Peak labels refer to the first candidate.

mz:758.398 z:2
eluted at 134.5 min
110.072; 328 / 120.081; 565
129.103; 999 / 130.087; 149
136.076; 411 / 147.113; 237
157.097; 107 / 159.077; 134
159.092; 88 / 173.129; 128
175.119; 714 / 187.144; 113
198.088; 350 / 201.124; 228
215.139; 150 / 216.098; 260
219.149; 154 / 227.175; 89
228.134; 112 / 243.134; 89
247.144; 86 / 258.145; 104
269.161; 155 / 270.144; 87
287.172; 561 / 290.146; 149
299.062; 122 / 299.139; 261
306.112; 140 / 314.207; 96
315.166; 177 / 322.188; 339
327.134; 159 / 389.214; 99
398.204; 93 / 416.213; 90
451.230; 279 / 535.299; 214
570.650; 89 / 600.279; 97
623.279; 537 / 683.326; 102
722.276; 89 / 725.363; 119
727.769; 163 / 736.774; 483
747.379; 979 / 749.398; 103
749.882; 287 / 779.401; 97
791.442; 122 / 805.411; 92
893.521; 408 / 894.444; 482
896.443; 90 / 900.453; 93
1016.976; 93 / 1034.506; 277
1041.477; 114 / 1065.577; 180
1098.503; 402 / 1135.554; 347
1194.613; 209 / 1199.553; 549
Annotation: 175.12: y1 +R | 322.19: y2 +F | 451.23: y3 +E | 623.28: y5 +GD | 893.52: b8 | 1065.58: b10 +GD | 1194.61: b11 +E | 749.40: prec-H2O(2+) | 749.88: prec-NH3(2+) | 120.08: imm(F)
Plausible peptides:
  RLPLNIAN(deam)GDEFR	uncertain, 45%

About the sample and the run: Organism of origin: Drosophila melanogaster. Recorded for this sample: strain: S2R+; material: cells; genotype: control knockdown (lacZ dsRNA). The proteins were cleaved with trypsin. Fragmentation was carried out by HCD, with Q Exactive Plus as the instrument.